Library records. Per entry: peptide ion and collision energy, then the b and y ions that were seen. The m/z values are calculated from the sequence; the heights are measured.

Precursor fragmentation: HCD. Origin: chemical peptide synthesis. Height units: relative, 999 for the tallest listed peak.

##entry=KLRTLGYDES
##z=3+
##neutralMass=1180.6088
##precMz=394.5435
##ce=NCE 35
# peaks
(106.050,999) (y1)
(235.092,5) (y2)
(242.186,13) (b2)
(250.171,12) (b4^2)
(306.713,43) (b5^2)
(335.224,151) (b6^2)
(398.287,36) (b3)
(416.756,219) (b7^2)
(474.269,467) (b8^2)
(499.335,20) (b4)
(538.790,17) (b9^2)
(612.419,48) (b5)
(669.441,112) (b6)
(832.504,45) (b7)
(947.531,133) (b8)
//

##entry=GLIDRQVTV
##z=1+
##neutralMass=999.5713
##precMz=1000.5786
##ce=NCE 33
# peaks
(171.113,81) (b2)
(219.134,35) (y2)
(284.197,117) (b3)
(399.224,96) (b4)
(446.261,23) (y4)
(555.325,670) (b5)
(602.362,999) (y5)
(683.383,144) (b6)
(717.389,41) (y6)
(782.452,115) (b7)
(830.473,28) (y7)
(883.500,162) (b8)
//

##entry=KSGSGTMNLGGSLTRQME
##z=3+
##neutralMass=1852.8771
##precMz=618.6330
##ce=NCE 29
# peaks
(148.060,999) (y1)
(279.101,91) (y2)
(382.174,107) (b8^2)
(518.257,115) (b6)
(563.261,91) (y4)
(649.297,158) (b7)
(664.308,495) (y5)
(724.370,117) (b15^2)
(763.340,511) (b8)
(777.392,183) (y6)
(788.399,297) (b16^2)
(853.919,93) (b17^2)
(864.424,181) (y7)
(921.446,198) (y8)
(933.446,56) (b10)
(978.467,489) (y9)
(1077.499,49) (b12)
//

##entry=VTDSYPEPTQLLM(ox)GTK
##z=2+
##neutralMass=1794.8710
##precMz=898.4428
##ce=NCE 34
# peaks
(147.113,34) (y1)
(201.123,443) (b2)
(305.182,100) (y3)
(316.150,183) (b3)
(403.182,268) (b4)
(452.217,185) (y4)
(502.776,213) (y9^2)
(565.301,225) (y5)
(566.246,48) (b5)
(615.824,112) (y11^2)
(678.385,145) (y6)
(697.355,39) (y12^2)
(806.444,85) (y7)
(907.492,70) (y8)
(1004.544,781) (y9)
(1133.587,85) (y10)
(1230.640,999) (y11)
(1393.703,54) (y12)
//

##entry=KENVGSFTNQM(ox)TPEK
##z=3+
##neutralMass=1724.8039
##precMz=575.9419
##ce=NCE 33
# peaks
(147.113,508) (y1)
(258.145,152) (b2)
(264.642,51) (b5^2)
(276.155,74) (y2)
(372.188,150) (b3)
(373.208,999) (y3)
(432.217,161) (b8^2)
(471.256,335) (b4)
(474.256,371) (y4)
(482.724,64) (y8^2)
(489.238,112) (b9^2)
(528.278,235) (b5)
(553.267,120) (b10^2)
(556.258,63) (y9^2)
(615.310,785) (b6)
(621.291,593) (y5)
(749.350,321) (y6)
(762.378,652) (b7)
(863.393,568) (y7)
(964.440,132) (y8)
(977.469,95) (b9)
(1105.527,72) (b10)
//

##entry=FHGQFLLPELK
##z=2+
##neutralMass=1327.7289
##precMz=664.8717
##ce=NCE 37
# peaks
(147.113,283) (y1)
(260.197,562) (y2)
(285.135,999) (b2)
(342.156,184) (b3)
(365.687,13) (b6^2)
(389.239,70) (y3)
(470.215,148) (b4)
(486.292,997) (y4)
(591.338,80) (y10^2)
(599.376,122) (y5)
(712.460,46) (y6)
(730.367,169) (b6)
(843.451,148) (b7)
(859.529,48) (y7)
(940.504,6) (b8)
(987.587,14) (y8)
(1044.609,122) (y9)
(1069.547,26) (b9)
//

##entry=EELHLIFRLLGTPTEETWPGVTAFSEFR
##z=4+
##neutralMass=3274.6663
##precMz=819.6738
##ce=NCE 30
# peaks
(175.119,52) (y1)
(259.092,53) (b2)
(322.187,128) (y2)
(429.211,23) (y7^2)
(451.230,51) (y3)
(509.235,124) (b4)
(538.262,148) (y4)
(555.783,603) (y10^2)
(576.332,13) (b9^2)
(622.320,113) (b5)
(648.822,60) (y11^2)
(661.385,42) (b11^2)
(685.330,370) (y5)
(711.909,109) (b12^2)
(735.404,87) (b6)
(756.367,258) (y6)
(810.959,98) (b14^2)
(857.415,599) (y7)
(875.480,174) (b15^2)
(882.472,18) (b7)
(940.002,250) (b16^2)
(956.484,114) (y8)
(990.525,248) (b17^2)
(1013.505,321) (y9)
(1038.573,21) (b8)
(1083.565,51) (b18^2)
(1110.558,999) (y10)
(1151.657,18) (b9)
(1160.602,16) (b20^2)
(1264.741,147) (b10)
(1296.637,18) (y11)
(1321.763,40) (b11)
(1422.810,173) (b12)
//

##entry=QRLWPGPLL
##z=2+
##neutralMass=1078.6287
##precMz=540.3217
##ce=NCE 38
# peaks
(132.102,44) (y1)
(245.186,34) (y2)
(285.167,81) (b2)
(292.669,17) (b4^2)
(341.195,22) (b5^2)
(342.239,90) (y3)
(369.706,50) (b6^2)
(398.251,87) (b3)
(399.260,33) (y4)
(418.232,30) (b7^2)
(496.313,79) (y5)
(584.330,283) (b4)
(681.383,13) (b5)
(682.392,9) (y6)
(738.405,999) (b6)
(835.457,8) (b7)
(948.541,38) (b8)
(951.577,4) (y8)
//

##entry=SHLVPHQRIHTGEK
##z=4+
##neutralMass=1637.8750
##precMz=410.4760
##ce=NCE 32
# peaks
(147.113,229) (y1)
(167.092,108) (y3^2)
(225.098,861) (b2)
(333.177,127) (y3)
(336.185,80) (b6^2)
(338.182,321) (b3)
(369.200,85) (y9^3)
(401.551,490) (y10^3)
(402.560,88) (b10^3)
(420.738,68) (y7^2)
(434.225,199) (y4)
(437.251,206) (b4)
(455.250,105) (b12^3)
(484.767,304) (y8^2)
(553.297,334) (y9^2)
(601.823,999) (y10^2)
//